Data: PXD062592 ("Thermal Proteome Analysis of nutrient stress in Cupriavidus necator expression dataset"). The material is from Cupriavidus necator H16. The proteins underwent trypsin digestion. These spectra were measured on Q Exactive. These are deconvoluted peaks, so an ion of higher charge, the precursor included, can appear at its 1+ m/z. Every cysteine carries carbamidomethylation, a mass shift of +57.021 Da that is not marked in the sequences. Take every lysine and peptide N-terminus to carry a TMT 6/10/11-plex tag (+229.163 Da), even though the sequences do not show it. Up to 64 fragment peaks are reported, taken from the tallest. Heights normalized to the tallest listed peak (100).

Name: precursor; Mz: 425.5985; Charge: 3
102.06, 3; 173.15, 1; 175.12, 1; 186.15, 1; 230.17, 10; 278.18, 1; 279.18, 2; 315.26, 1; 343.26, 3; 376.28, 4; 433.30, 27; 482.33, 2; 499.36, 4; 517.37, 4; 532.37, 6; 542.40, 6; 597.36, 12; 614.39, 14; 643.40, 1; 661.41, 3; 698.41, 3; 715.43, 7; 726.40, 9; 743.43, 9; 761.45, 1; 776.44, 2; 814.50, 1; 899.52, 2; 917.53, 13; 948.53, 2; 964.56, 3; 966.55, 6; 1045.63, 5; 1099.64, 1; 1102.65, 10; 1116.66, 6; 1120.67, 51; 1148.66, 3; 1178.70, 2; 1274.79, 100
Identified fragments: y_1 +K at 376.28, y_2 +G at 433.30, y_3 +V at 532.37, y_4 +E at 661.41, y_5 +D at 776.44, b_1 +L at 343.26, b_2 +R at 499.36, b_3 +D at 614.39, b_4 +E at 743.43, b_6 +VG at 899.52, y_4-18 at 643.40, b_2-17 at 482.33, b_3-17 at 597.36, b_4-17 at 726.40, a_1 at 315.26, a_4 at 715.43, parent at 1274.79, imm E at 102.06, intact tag at 230.17
First choice: LRDEVGK, 90%; or IRDEVGK, 5%
These differ only by I and L, which have the same mass.
Modified residues: only the fixed ones; Share of listed intensity explained: 64%; Observed mass: 1273.774 Da; Order not fixed by the main ion series: none